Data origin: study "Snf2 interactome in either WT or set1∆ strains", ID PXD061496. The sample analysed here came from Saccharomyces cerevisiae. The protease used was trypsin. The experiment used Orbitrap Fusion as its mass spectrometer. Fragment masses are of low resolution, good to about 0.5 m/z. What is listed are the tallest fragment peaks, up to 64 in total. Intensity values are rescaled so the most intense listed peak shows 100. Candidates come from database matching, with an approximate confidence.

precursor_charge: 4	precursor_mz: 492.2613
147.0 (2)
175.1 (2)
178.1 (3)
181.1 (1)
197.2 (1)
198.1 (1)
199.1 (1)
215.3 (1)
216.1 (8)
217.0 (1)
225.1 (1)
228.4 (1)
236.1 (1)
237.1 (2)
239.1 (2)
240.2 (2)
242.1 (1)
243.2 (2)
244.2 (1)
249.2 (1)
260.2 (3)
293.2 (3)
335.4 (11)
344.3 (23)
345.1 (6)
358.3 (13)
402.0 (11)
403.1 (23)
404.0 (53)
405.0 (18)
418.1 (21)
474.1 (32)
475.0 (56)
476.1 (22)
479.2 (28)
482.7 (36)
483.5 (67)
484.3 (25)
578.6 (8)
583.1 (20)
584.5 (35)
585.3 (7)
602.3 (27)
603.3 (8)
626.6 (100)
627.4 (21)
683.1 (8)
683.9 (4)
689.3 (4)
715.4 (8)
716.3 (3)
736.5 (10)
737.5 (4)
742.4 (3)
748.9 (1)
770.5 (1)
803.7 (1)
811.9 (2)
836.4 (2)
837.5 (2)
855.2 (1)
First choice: SQKEEISD[Carbamidomethyl]QKPIEHIK 45% or SQKEEISDQK[Carbamidomethyl]PIEHIK 15% or SQKEEISDQKPIEH[Carbamidomethyl]IK 5% or SQKEEISDQKPIE[Carbamidomethyl]HIK 5%
The fragments leave the site open.
Observed mass: 1965.016 Da
Fragment assignments (first sequence):
- y2, 260.2
- y6, 736.5
- y9^2, 583.1
- y10^2, 626.6
- y10^3, 418.1
- y11^2, 683.1
- y14^3, 584.5
- b2, 216.1
- b3, 344.3
- b5, 602.3
- b6, 715.4
- b6^2, 358.3
- b7^2, 402.0
- b5 iso1, 603.3
- b6 iso1, 716.3
- y6 iso1, 737.5